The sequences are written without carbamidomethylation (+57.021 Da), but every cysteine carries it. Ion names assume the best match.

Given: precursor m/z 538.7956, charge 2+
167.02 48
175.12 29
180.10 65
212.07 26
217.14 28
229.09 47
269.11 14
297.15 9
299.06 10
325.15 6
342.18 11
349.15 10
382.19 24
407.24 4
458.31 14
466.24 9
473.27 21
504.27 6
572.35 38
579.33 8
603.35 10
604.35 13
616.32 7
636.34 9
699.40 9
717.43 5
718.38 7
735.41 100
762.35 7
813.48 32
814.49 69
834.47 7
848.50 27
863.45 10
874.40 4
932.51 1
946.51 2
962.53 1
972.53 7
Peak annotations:
175.12 → y1
458.31 → y4
572.35 → y5
735.41 → y6
848.50 → y7
229.09 → b2
342.18 → b3
718.38 → y6-NH3
212.07 → b2-NH3
325.15 → b3-NH3
349.15 → int. YNA
Likeliest peptide: NNIYNAVIR
Assignment confidence: high
Modifications: none | Calculated monoisotopic mass: 1075.5774 Da | Mass error: -0.7 ppm | Matched intensity: 42% | Order not fixed by the main ion series: A6-I8

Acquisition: Derived from Salmo salar. Recorded for this sample: material: blood plasma. Protease for the digest: trypsin. Acquisition instrument: Q Exactive.